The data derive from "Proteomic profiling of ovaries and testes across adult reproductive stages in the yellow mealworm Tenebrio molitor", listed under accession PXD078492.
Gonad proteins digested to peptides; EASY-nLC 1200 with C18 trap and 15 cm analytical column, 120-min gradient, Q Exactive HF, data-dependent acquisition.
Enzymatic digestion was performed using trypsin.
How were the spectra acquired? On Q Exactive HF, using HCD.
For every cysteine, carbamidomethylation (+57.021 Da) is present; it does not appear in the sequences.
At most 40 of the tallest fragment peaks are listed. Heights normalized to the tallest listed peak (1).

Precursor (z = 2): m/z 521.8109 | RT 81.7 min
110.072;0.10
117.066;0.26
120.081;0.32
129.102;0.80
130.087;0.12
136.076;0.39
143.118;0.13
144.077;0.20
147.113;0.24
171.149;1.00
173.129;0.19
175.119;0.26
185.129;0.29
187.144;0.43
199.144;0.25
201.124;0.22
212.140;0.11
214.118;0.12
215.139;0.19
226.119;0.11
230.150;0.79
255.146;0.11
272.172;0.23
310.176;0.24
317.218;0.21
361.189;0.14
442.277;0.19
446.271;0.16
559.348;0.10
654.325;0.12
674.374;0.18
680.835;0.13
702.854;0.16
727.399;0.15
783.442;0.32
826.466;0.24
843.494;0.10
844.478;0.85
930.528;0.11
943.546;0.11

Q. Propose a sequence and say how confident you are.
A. VVGIDLEGIK - near certain

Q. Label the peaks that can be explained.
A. a2 (171.15) | y8 (844.48) | y1-H2O (129.10) | b2 (199.14) | y8-H2O (826.47) | y1 (147.11) | y3 (317.22) | y6 (674.37) | y1-NH3 (130.09) | y9 (943.55) | y5 (559.35)

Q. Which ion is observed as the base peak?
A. m/z 171.149 is a2: the first 2 residues (VV), charge 1+, minus CO.

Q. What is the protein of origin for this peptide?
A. Pro-resilin (GEV33_009339, A0A8J6HEZ4), residues 120 to 129.

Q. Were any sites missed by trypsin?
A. Zero missed sites.

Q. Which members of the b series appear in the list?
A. b2.